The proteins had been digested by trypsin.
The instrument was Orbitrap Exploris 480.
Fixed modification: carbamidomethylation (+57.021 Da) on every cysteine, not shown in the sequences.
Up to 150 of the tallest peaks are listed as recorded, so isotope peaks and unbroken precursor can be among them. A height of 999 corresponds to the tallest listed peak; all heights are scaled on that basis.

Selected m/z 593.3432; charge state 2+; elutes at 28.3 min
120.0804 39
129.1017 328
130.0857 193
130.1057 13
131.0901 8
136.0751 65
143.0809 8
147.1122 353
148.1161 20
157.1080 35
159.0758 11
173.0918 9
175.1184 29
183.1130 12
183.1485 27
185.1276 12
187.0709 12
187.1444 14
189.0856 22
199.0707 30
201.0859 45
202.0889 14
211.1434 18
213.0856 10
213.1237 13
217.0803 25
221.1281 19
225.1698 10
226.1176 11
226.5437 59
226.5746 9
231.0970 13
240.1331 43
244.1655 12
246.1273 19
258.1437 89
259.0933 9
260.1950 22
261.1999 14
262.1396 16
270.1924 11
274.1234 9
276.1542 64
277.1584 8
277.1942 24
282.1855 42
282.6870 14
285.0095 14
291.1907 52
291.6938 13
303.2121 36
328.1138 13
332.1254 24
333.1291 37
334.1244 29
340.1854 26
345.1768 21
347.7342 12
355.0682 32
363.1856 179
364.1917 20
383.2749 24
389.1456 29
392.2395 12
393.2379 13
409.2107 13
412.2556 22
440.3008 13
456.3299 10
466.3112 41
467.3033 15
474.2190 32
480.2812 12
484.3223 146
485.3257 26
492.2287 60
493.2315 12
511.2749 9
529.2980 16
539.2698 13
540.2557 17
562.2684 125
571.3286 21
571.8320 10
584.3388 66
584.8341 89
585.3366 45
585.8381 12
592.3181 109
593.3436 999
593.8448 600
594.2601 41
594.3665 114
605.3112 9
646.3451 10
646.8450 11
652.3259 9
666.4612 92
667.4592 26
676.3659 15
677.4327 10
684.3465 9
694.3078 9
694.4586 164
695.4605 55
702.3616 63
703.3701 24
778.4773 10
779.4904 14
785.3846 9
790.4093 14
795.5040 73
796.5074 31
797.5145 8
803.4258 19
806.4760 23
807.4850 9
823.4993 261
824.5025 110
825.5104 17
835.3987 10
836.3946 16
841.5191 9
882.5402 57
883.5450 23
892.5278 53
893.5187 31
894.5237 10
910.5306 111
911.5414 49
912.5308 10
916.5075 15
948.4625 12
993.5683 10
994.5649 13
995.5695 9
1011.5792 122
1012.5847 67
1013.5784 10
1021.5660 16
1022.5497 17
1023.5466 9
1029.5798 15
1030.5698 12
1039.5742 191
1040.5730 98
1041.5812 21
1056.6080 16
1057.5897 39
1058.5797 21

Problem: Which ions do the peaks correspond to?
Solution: 129.1017 y1-H2O | 130.0857 y1-NH3 | 130.1057 y1-H2O isotope | 131.0901 y1-NH3 isotope | 147.1122 y1 | 148.1161 y1 isotope | 183.1485 int. PI-CO | 189.0856 int. ES-CO | 199.0707 int. ES-H2O | 211.1434 int. PI | 217.0803 int. ES | 258.1437 y2-H2O | 270.1924 b2 | 276.1542 y2 | 277.1584 y2 isotope | 282.1855 b5-H2O++ | 282.6870 b5-H2O++ isotope | 291.1907 b5++ | 291.6938 b5++ isotope | 340.1854 int. PIE | 345.1768 y3-H2O | 347.7342 b6++ | 363.1856 y3 | 364.1917 y3 isotope | 383.2749 b3 | 412.2556 b7++ | 456.3299 a4 | 466.3112 b4-H2O | 474.2190 y4-H2O | 484.3223 b4 | 485.3257 b4 isotope | 492.2287 y4 | 493.2315 y4 isotope | 584.3388 precursor-H2O++ | 584.8341 precursor-NH3++ | 585.3366 precursor-NH3++ isotope | 585.8381 precursor-NH3++ 2nd isotope | 593.3436 precursor++ | 593.8448 precursor++ isotope | 605.3112 y5 | 666.4612 a6 | 667.4592 a6 isotope | 677.4327 b6-NH3 | 694.4586 b6 | 695.4605 b6 isotope | 702.3616 y6 | 703.3701 y6 isotope | 795.5040 a7 | 796.5074 a7 isotope | 797.5145 a7 2nd isotope | 806.4760 b7-NH3 | 807.4850 b7-NH3 isotope | 823.4993 b7 | 824.5025 b7 isotope | 825.5104 b7 2nd isotope | 882.5402 a8 | 883.5450 a8 isotope | 892.5278 b8-H2O | 910.5306 b8 | 911.5414 b8 isotope | 1011.5792 a9 | 1012.5847 a9 isotope | 1021.5660 b9-H2O | 1022.5497 b9-NH3 | 1023.5466 b9-NH3 isotope | 1029.5798 y9 | 1039.5742 b9 | 1040.5730 b9 isotope | 1041.5812 b9 2nd isotope

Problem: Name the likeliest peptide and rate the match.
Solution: RILTPIESEK - 0.99

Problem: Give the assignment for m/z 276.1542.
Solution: m/z 276.1542 corresponds to y2, i.e. the last 2 residues (EK), charge 1+.

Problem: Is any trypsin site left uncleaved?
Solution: Number missed: 1, directly after R1.

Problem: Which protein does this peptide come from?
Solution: ATP-dependent protease ATPase subunit HslU (hslU, H9UA01), residues 247 to 256.

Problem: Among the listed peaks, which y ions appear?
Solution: y1, y2, y3, y4, y5, y6 and y9.